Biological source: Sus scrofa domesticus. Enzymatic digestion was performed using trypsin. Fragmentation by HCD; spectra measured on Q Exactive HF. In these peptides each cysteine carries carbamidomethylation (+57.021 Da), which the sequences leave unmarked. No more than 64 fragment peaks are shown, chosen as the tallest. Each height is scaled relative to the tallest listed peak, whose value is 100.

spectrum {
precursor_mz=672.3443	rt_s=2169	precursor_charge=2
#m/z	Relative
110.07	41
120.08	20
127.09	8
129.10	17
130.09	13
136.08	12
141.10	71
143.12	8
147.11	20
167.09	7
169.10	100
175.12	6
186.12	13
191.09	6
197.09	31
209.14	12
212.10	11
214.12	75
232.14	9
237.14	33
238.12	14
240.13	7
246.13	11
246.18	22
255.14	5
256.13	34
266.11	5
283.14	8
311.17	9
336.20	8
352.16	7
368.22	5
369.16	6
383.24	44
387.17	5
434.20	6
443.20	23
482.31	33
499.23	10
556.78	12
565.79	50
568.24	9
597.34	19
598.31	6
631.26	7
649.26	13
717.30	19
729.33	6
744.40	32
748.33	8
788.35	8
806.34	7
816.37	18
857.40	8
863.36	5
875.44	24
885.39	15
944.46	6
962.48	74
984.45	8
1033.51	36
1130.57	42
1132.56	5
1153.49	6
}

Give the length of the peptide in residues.
It contains 12 residues.

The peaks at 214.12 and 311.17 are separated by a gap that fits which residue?
The distance between the peaks is 97.05, which fits the residue mass of proline (P), 97.05.

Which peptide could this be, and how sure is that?
VNPASMFDVHVK
Reliability: 99%

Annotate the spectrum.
{"147.11": "y1", "246.18": "y2", "383.24": "y3", "482.31": "y4", "597.34": "y5", "744.40": "y6", "875.44": "y7", "962.48": "y8", "1033.51": "y9", "1130.57": "y10", "565.79": "y10 2+", "214.12": "b2", "311.17": "b3", "129.10": "y1-H2O", "130.09": "y1-NH3", "944.46": "y8-H2O", "556.78": "y10-H2O 2+", "197.09": "b2-NH3", "729.33": "b7-H2O", "186.12": "a2", "141.10": "int. PA-CO", "169.10": "int. PA", "209.14": "int. VH-CO", "212.10": "int. NP", "237.14": "int. VH", "238.12": "int. PAS-H2O", "256.13": "int. PAS", "283.14": "int. NPA", "336.20": "int. VHV", "352.16": "int. DVH", "387.17": "int. PASM", "499.23": "int. FDVH", "649.26": "int. PASMFD", "110.07": "imm H", "120.08": "imm F"}